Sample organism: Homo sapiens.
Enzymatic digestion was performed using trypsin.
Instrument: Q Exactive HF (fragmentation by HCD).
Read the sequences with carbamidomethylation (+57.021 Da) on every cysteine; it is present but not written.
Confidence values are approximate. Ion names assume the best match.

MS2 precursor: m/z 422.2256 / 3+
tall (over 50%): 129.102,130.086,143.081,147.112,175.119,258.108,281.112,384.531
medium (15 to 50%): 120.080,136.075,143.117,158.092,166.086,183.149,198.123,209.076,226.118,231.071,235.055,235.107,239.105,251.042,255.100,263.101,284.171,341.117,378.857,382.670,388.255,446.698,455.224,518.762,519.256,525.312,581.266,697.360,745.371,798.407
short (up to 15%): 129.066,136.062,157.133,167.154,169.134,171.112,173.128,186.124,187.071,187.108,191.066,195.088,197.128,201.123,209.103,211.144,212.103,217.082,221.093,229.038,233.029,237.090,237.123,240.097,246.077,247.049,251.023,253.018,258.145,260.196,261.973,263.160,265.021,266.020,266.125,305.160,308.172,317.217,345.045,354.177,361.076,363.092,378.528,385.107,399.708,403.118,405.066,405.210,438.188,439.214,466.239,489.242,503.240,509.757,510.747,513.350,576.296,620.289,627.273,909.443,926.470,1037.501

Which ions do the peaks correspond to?
- y1 +K, 147.11
- y2 +I, 260.20
- y3 +G, 317.22
- y4 +A, 388.26
- y5 +H, 525.31
- y5++, 263.16
- y7 +GD, 697.36
- y8 +T, 798.41
- y8++, 399.71
- y9 +Q, 926.47
- y11++ +PQ, 576.30
- y11+++, 384.53
- b2 +LP, 211.14
- b8++, 439.21
- b10++ +AG, 503.24
- y1-H2O, 129.10
- y1-NH3, 130.09
- y9-NH3, 909.44
- y9-NH3++, 455.22
- y10-NH3, 1037.50
- y10-H2O++, 518.76
- y10-NH3++, 519.26
- a2, 183.15
- internal HAG, 266.13
- internal PQQ, 354.18
- internal PQQTGD, 627.27

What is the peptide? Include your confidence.
LPQQTGDHAGIK, confident, 99%